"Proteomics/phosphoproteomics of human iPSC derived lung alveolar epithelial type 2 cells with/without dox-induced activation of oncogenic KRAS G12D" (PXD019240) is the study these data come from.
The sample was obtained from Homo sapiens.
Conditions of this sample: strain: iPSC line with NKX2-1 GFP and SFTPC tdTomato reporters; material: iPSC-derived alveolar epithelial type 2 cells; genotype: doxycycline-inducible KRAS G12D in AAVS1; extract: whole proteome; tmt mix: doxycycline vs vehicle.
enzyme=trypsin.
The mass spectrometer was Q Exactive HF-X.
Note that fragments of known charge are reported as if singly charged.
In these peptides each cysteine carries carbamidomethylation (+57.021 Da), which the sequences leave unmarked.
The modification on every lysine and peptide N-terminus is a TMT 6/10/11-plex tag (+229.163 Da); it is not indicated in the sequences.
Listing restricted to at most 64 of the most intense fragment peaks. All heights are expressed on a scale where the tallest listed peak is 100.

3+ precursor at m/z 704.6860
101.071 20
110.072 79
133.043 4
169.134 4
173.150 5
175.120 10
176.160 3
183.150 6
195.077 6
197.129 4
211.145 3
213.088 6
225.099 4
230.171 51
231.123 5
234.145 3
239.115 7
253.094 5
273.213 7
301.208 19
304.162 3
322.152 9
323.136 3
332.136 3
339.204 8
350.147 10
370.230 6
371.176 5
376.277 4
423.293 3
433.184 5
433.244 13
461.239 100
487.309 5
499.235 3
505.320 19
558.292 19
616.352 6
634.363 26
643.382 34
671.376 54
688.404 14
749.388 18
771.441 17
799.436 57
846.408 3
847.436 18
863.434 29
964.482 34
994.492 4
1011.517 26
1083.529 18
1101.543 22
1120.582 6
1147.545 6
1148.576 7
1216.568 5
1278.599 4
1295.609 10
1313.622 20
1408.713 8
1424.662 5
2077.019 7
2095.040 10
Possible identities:
  ACPLQPDHTNDEKE	0.99
PTMs: only the fixed ones | Monoisotopic mass: 2111.0359 Da | Precursor error: +0.1 ppm | Backbone bonds with an ion: 12 of 13 | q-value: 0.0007 | Protein match: PCNA-associated factor (PCLAF, Q15004) | Residues: 98-111 | Order not fixed by the main ion series: K13-E14
Assignments:
b2+	461.239
imm H	110.072
b5+	799.436
b4+	671.376
intact tag	230.171
y6+	964.482
a4+	643.382
y5+	863.434
b7+	1011.517
y3+	634.363
y7+	1101.543
y9+	1313.622
imm Q	101.071
y2+	505.320
b3+	558.292
b1+	301.208
y4+	749.388
y7-H2O+	1083.529
a5+	771.441
a2+	433.244
y9-H2O+	1295.609
int. PDH	350.147
int. PLQ	339.204
a1+	273.213
b8+	1148.576
int. HT	239.115
y3-H2O+	616.352
int. PL-CO	183.150
int. PD	213.088
a8+	1120.582
y8+	1216.568
y10-NH3+	1424.662
int. CPL	371.176
int. DH	253.094
y2-H2O+	487.309
int. DH-CO	225.099
imm C(cam)	133.043
b7-NH3+	994.492
int. CPLQ	499.235
y5-NH3+	846.408
int. PL	211.145